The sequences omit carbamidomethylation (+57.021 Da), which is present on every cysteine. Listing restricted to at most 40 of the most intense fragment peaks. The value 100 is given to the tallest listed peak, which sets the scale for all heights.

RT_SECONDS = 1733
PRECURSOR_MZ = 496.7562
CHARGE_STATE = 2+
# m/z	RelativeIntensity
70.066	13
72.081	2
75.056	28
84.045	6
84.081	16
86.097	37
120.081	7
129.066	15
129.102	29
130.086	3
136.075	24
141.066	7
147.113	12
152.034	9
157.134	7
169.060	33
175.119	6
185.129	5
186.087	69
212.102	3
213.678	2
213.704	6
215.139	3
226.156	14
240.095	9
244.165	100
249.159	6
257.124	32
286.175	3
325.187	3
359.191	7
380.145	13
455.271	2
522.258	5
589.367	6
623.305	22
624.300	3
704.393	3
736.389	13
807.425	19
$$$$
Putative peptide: GQAITYDPK
Estimated confidence: high, 99%
Monoisotopic mass: 991.4975 Da
Precursor error: +0.4 ppm
Bonds covered: 7 of 8
Residues whose order the peaks leave open: G1-Q2
Labelled peaks: [(70.066, "immonium P"), (84.045, "immonium Q-NH3"), (84.081, "immonium K-NH3"), (86.097, "immonium L/I"), (129.102, "y1-H2O"), (130.086, "y1-NH3"), (136.075, "immonium Y"), (147.113, "y1"), (157.134, "internal AI-CO"), (169.060, "b2-NH3"), (185.129, "internal AI"), (186.087, "b2"), (215.139, "internal IT"), (226.156, "y2-H2O"), (240.095, "b3-NH3"), (244.165, "y2"), (257.124, "b3"), (286.175, "internal AIT"), (359.191, "y3"), (380.145, "internal TYD"), (522.258, "y4"), (623.305, "y5"), (736.389, "y6"), (807.425, "y7")]

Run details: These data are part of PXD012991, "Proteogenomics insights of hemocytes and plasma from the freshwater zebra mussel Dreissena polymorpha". Organism of origin: Dreissena polymorpha. Proteolytic enzyme: trypsin. Acquisition was done on Q Exactive.